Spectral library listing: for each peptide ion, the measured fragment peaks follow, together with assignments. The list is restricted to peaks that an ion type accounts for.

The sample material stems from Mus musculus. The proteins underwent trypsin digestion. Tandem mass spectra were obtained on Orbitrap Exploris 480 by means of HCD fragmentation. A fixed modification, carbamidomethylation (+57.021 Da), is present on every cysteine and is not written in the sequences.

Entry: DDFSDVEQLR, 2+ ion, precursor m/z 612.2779
120.081,999 (immonium F)
846.430,492 (y(7))
175.119,301 (y(1))
759.399,256 (y(6))
644.372,217 (y(5))
545.304,185 (y(4))
231.061,111 (b(2))
203.066,96 (a(2))
993.507,94 (y(8))
416.263,74 (y(3))
P(correct): 0.99

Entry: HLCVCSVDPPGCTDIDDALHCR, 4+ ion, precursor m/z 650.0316
110.071,999 (immonium H)
813.852,918 (y(14)^2+)
175.119,885 (y(1))
765.325,622 (y(13)^2+)
971.398,561 (b(8))
472.207,509 (y(3))
886.380,426 (y(7))
656.331,414 (y(5))
542.904,399 (y(14)^3+)
739.294,366 (b(6)-H2O)
771.355,362 (y(6))
757.309,359 (b(6))
251.151,336 (b(2))
133.043,335 (immonium C(cam))
628.236,333 (internal-PPGCTD)
999.465,306 (y(8))
585.295,298 (y(4))
411.180,297 (b(3))
856.358,246 (b(15)^2+)
335.149,230 (y(2))
531.184,225 (internal-PGCTD)
1215.545,222 (y(10))
P(correct): 0.99